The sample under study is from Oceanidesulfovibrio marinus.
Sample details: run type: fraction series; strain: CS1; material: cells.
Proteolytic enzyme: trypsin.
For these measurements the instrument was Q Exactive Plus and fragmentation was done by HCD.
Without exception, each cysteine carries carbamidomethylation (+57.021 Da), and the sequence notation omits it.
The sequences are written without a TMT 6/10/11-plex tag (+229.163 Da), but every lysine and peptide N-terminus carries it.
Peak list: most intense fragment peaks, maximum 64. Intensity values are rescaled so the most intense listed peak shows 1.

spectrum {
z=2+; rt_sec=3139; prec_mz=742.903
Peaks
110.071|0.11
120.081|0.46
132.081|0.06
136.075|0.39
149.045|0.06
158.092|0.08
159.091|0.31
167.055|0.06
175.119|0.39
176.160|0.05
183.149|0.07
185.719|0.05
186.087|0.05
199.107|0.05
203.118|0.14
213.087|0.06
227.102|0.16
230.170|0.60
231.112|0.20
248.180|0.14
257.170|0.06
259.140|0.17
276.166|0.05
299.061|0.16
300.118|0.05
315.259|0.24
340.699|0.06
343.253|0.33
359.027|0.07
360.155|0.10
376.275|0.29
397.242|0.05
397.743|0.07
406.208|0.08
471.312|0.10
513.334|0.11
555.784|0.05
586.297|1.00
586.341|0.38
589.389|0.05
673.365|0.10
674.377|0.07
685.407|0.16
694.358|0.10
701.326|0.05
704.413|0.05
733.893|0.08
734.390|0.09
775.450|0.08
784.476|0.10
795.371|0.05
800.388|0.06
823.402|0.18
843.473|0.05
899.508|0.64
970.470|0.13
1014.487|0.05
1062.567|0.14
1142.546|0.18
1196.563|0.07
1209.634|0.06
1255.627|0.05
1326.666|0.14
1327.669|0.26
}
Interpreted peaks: 175.119 [y(1) +R]; 276.166 [y(2) +T]; 586.297 [y(4) +YF]; 701.326 [y(5) +D]; 800.388 [y(6) +V]; 1014.487 [y(8) +DV]; 1142.546 [y(9) +Q]; 343.253 [b(1) +I]; 471.312 [b(2) +Q]; 586.341 [b(3) +D]; 685.407 [b(4) +V]; 784.476 [b(5) +V]; 899.508 [b(6) +D]; 1062.567 [b(7) +Y]; 1209.634 [b(8) +F]; 158.092 [y(1)-NH3]; 259.140 [y(2)-NH3]; 406.208 [y(3)-NH3]; 315.259 [a(1)]; 733.893 [parent-H2O++]; 734.390 [parent-NH3++]; 120.081 [imm. F]; 136.075 [imm. Y]; 230.170 [whole tag]
Top candidate: IQDVVDYFTR
Match confidence: almost certain, 99%
Could also be: nothing close
Modifications: only the fixed ones; Chemical formula: C65[13C]4H106N15[15N]O20; Theoretical neutral mass: 1483.7874 Da; Explained intensity: 59%; Cleavages seen: 9 of 9; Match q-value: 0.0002; Residues the ladder does not order: none